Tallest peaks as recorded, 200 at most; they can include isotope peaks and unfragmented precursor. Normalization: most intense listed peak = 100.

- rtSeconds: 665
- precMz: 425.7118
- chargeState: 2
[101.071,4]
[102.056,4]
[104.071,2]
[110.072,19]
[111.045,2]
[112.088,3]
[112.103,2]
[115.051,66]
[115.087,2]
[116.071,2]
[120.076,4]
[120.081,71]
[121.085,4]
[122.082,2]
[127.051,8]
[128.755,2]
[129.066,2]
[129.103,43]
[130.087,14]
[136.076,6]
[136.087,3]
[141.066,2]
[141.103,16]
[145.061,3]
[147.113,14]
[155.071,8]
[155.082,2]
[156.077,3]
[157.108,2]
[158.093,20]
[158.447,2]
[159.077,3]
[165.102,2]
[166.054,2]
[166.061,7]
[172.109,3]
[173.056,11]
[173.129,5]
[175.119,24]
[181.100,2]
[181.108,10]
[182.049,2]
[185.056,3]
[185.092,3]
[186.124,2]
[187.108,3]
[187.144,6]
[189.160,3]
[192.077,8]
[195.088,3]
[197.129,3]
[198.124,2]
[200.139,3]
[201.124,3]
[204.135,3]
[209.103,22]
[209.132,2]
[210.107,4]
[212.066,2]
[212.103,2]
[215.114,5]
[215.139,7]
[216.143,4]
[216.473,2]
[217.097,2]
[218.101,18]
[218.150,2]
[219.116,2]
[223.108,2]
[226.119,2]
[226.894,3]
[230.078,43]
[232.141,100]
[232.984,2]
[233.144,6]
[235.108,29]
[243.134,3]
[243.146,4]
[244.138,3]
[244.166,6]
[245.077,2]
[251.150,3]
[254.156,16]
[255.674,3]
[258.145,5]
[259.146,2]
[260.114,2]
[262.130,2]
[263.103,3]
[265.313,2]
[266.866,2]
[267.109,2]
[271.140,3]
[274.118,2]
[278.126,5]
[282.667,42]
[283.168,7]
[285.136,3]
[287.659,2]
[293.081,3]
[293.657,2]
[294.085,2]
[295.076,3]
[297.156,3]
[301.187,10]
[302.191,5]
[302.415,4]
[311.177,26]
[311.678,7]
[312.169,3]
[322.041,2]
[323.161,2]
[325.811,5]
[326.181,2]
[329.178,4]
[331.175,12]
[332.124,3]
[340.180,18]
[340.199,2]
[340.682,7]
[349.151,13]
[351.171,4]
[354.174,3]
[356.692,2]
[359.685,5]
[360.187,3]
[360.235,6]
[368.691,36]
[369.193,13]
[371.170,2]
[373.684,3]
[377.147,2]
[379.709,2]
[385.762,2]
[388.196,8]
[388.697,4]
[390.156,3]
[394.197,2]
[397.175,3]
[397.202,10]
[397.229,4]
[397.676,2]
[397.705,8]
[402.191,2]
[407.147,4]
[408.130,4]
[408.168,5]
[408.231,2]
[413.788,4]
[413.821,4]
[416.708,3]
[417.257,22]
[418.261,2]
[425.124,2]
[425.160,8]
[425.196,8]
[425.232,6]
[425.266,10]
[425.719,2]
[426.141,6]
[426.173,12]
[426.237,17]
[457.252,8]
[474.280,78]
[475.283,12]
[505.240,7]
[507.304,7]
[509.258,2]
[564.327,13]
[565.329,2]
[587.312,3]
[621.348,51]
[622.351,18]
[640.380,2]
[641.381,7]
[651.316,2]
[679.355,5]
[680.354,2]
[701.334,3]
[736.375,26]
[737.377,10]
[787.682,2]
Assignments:
- 175.119: y1 +R
- 232.141: y2 +G
- 474.280: y3 +K(+114.04)
- 621.348: y4 +F
- 311.177: y4(2+)
- 736.375: y5 +D
- 368.691: y5(2+)
- 397.202: y6(2+) +G
- 115.051: b2 +GG
- 230.078: b3 +D
- 377.147: b4 +F
- 157.108: y1-H2O
- 158.093: y1-NH3
- 215.114: y2-NH3
- 457.252: y3-NH3
- 359.685: y5-H2O(2+)
- 388.196: y6-H2O(2+)
- 212.066: b3-H2O
- 349.151: a4
- 416.708: p-H2O(2+)
- 145.061: int GD-CO
- 173.056: int GD
- 235.108: int DF-CO
- 263.103: int DF
- 505.240: int DFK(+114.04)
- 112.088: imm. R-NH3
- 120.081: imm. F
- 121.085: imm. F 13C
- 233.144: y2 13C
- 311.678: y4(2+) 13C
- 360.187: y5-H2O(2+) 13C
- 369.193: y5(2+) 13C
- 388.697: y6-H2O(2+) 13C
- 397.705: y6(2+) 13C
- 475.283: y3 13C
- 622.351: y4 13C
- 737.377: y5 13C
Top hit: GGDFK(+114.04)GR - 99%
Intensity explained: 50%; Bond coverage: 6 of 6; Organism: Homo sapiens; Neutral mass: 849.409 Da; Residues whose order the peaks leave open: none

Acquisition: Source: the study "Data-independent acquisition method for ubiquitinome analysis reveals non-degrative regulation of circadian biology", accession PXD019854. The sample under study is from Homo sapiens. Conditions of this sample: strain: U2OS; material: cells; treatment: MG132 (proteasome inhibitor); dose: 10 µM; time: 4 h; medium: DMEM with 10% fetal bovine serum; extract: diGly (K-ε-GG) antibody enrichment; fraction: pool P1. Protease for the digest: trypsin. Note that the data were acquired on Q Exactive with HCD fragmentation.